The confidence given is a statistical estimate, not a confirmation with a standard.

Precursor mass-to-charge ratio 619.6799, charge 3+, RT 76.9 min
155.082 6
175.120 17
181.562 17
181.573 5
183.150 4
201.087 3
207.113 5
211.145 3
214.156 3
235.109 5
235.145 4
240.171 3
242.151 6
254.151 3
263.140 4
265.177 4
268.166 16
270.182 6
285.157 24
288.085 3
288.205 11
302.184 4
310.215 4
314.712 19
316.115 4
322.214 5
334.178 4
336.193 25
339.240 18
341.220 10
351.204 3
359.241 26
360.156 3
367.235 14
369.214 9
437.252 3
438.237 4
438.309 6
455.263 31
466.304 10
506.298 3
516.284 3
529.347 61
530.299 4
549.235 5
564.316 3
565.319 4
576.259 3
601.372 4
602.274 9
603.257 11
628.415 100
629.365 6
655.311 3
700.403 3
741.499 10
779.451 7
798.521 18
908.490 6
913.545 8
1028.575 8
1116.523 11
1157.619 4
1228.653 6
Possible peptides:
- GPLVVYAEDNGIVK[Carbamyl]ALR (90%)
Mods: carbamylation on K14 | Chemical formula: C83H137N23O25 | Mass error: +1.2 ppm | Matched intensity: 31% | Backbone bonds with an ion: 10 of 16 | Order not shown by the fragments: G1-P2, D9-K14
What each peak is: b2 155.082, y1 175.120, a3 240.171, b3 268.166, int(GIV) 270.182, int(NGI) 285.157, y2 288.205, int(PLV) 310.215, int(AED) 316.115, int(VYA) 334.178, a4 339.240, y3 359.241, b4 367.235, a5 438.309, b5 466.304, a6 601.372, b6 629.365, b7 700.403, y9 1028.575, y10 1157.619, y11 1228.653

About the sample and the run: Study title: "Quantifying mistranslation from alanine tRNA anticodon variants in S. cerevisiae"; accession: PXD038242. Sampled organism(s): Saccharomyces cerevisiae. Conditions of this sample: material: cells; medium: medium lacking leucine and uracil. Protease: trypsin. Spectra from Orbitrap Eclipse, fragmentation method HCD.